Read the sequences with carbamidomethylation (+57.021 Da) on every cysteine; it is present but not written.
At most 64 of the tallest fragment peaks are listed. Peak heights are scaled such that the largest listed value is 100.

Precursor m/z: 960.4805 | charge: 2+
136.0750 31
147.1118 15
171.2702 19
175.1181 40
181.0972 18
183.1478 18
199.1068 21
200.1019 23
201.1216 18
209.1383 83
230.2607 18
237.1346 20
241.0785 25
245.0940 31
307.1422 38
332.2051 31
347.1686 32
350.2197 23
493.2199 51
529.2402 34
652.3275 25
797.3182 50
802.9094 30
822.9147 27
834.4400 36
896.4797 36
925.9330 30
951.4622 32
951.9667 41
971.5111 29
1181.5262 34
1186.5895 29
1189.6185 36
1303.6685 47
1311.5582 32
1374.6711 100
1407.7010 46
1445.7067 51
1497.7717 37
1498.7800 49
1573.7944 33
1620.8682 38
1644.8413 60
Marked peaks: 175.1181 y1 +R, 834.4400 y7, 971.5111 y8 +H, 1189.6185 y10 +AF, 1303.6685 y11 +N, 652.3275 y11²⁺, 1374.6711 y12 +A, 1445.7067 y13 +A, 1573.7944 y14 +Q, 1644.8413 y15 +A, 347.1686 b3 +QFA, 822.9147 b15²⁺, 529.2402 b5-NH3, 951.4622 precursor-H2O²⁺, 951.9667 precursor-NH3²⁺, 200.1019 internal AQ
Sequences that fit: {"QFAQAANAFHSWLTATR": "secure"}
Modifications: none; Formula: C87H126N26O24; Calculated monoisotopic mass: 1918.9438 Da; Intensity explained: 43%; Protein's organism: Mytilus edulis; Observed mass: 1918.946 Da

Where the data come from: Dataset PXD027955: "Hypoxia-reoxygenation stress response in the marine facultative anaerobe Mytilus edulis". Origin (species): Mytilus edulis. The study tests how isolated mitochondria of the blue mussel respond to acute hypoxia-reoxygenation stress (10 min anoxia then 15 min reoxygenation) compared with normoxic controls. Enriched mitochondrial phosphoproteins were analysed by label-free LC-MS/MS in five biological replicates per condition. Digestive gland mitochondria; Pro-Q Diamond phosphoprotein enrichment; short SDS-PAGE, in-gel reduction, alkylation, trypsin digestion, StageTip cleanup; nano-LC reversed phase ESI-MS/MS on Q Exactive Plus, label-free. Sample conditions: material: digestive gland mitochondria; extract: phosphoprotein enrichment; treatment: normoxic control. Proteolysis was carried out with trypsin.